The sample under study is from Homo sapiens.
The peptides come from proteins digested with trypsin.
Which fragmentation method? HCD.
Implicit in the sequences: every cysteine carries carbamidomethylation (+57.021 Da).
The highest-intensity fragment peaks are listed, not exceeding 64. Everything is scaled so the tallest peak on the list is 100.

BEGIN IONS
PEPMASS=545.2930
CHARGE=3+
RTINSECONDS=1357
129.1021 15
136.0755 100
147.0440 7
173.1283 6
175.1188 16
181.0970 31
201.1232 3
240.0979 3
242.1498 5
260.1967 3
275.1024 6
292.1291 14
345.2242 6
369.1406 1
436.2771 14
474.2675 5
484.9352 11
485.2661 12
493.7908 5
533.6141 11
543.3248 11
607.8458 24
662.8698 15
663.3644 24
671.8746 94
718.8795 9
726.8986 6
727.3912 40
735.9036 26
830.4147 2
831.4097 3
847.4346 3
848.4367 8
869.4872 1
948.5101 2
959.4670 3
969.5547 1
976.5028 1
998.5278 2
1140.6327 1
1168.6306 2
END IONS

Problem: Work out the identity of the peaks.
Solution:
y_1 175.1188
y_3 345.2242
y_4 474.2675
y_7^2+ 436.2771
y_8^2+ 493.7908
y_9^2+ 543.3248
y_10^2+ 607.8458
y_11^2+ 671.8746
y_12^2+ 735.9036
b_2 292.1291
y_8-NH3 969.5547
y_11-H2O^2+ 662.8698
y_11-NH3^2+ 663.3644
y_12-H2O^2+ 726.8986
y_12-NH3^2+ 727.3912
b_2-NH3 275.1024
Y immonium 136.0755

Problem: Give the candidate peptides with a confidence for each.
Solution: YQQEVDRIKEAVR (99%)

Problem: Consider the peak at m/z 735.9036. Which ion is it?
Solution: Peak m/z 735.9036 -> y_12^2+: the last 12 residues (QQEVDRIKEAVR), charge 2+.

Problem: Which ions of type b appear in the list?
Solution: b2.